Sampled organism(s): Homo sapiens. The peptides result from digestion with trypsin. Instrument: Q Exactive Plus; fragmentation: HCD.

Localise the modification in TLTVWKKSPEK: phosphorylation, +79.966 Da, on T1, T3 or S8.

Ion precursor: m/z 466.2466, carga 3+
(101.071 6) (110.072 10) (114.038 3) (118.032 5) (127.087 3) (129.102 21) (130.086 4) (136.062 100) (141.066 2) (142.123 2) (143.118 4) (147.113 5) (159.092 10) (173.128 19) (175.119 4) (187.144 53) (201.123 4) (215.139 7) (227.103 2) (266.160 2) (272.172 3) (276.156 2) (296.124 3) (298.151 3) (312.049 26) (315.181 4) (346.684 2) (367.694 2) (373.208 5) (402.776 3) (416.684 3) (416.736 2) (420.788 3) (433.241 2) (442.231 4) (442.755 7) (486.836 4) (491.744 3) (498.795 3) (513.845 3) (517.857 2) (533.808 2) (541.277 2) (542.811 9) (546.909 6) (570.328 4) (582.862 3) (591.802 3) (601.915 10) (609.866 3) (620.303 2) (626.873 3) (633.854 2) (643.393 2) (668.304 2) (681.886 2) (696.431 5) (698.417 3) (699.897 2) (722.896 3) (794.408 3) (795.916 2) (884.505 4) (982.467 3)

The modification is assigned to S8: TLTVWKKS(ph)PEK. A modification at S8 accounts for y7 2+ at 491.744, y8 2+ at 541.277 and y7 at 982.467, whereas one at T3 does not. The fragment evidence, b2 at 215.139, y9 2+ at 591.802 and y7 at 982.467, agrees with S8 but not with T1.

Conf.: 0.99
Fragment ions:
  129.102 y1-H2O
  130.086 y1-NH3
  147.113 y1
  159.092 immonium W
  187.144 a2
  215.139 b2
  276.156 y2
  373.208 y3
  442.231 y4-H3PO4
  442.755 y7-H3PO4 2+
  491.744 y7 2+
  541.277 y8 2+
  542.811 y9-H3PO4 2+
  570.328 y5-H3PO4
  591.802 y9 2+
  668.304 y5
  698.417 y6-H3PO4
  884.505 y7-H3PO4
  982.467 y7